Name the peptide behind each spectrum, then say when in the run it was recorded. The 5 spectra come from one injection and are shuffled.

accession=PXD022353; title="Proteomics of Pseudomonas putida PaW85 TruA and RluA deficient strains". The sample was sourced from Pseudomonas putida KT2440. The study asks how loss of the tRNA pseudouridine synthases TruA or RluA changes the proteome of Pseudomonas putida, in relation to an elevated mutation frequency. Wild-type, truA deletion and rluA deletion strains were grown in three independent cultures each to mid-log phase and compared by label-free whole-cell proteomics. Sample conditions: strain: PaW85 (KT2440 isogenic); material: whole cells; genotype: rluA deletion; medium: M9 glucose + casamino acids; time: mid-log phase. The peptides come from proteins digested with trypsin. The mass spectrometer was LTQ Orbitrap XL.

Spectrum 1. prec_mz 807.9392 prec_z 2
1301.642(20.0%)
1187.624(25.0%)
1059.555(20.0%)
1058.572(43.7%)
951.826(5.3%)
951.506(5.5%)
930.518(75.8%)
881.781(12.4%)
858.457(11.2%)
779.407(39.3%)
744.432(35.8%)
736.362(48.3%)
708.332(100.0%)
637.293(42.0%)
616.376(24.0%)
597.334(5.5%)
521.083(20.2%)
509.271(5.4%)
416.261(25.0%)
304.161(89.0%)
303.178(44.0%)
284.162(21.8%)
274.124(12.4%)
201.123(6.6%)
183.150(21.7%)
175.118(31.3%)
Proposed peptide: ISLNEQWQTVLGAR [0.90]
Peak identities:
175.118 → y1
303.178 → y3
416.261 → y4
616.376 → y6
744.432 → y7
930.518 → y8
1058.572 → y9
1187.624 → y10
201.123 → b2
tR = 189.5 min

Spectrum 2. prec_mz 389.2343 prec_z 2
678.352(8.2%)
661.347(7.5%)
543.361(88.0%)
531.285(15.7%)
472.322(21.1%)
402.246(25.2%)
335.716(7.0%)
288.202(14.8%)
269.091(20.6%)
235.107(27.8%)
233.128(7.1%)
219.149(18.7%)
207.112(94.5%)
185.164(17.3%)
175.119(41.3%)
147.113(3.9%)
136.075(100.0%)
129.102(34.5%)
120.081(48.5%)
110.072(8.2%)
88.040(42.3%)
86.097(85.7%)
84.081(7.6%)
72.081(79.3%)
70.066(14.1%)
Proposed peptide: AYAAIIR [0.90]
Peak identities:
175.119 → y1
288.202 → y2
472.322 → y4
543.361 → y5
235.107 → b2
207.112 → a2
86.097 → L/I immonium
136.075 → Y immonium
tR = 79.7 min

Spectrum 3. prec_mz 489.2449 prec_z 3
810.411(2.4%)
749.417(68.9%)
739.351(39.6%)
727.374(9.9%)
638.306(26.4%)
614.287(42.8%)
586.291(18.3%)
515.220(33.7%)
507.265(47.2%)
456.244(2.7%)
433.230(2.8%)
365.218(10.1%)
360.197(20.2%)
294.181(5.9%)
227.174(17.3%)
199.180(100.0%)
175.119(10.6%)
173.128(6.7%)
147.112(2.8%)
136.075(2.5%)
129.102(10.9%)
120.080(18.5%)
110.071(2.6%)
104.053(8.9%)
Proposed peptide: DRDQVLTMFANR [0.99]
Peak identities:
175.119 → y1
360.197 → y3
507.265 → y4
638.306 → y5
739.351 → y6
515.220 → b4
614.287 → b5
727.374 → b6
810.411 → b7-H2O
586.291 → a5
456.244 → int. DQVL
104.053 → M immonium
120.080 → F immonium
tR = 146.1 min

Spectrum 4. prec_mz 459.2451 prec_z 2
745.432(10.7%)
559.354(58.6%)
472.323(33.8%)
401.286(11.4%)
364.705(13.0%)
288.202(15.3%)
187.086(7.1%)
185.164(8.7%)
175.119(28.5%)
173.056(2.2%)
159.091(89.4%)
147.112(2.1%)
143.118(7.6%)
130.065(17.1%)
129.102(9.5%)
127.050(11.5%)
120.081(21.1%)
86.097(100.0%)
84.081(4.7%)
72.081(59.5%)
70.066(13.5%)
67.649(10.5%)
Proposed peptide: GDWSALIR [0.99]
Peak identities:
175.119 → y1
288.202 → y2
401.286 → y3
472.323 → y4
559.354 → y5
745.432 → y6
173.056 → b2
364.705 → y6-NH3 2+
86.097 → L/I immonium
159.091 → W immonium
tR = 149.2 min

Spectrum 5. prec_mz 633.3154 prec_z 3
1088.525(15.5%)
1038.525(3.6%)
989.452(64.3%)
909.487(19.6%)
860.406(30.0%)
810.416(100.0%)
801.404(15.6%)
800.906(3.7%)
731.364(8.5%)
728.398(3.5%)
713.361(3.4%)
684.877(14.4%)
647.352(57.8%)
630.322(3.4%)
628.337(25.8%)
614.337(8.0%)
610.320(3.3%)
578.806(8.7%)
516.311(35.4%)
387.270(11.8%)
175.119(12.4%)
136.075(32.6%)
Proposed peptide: VRDASTTEEVYMEVIR [0.99]
Peak identities:
175.119 → y1
387.270 → y3
516.311 → y4
647.352 → y5
810.416 → y6
909.487 → y7
1038.525 → y8
630.322 → b6
731.364 → b7
860.406 → b8
989.452 → b9
1088.525 → b10
713.361 → b7-H2O
136.075 → Y immonium
tR = 149.0 min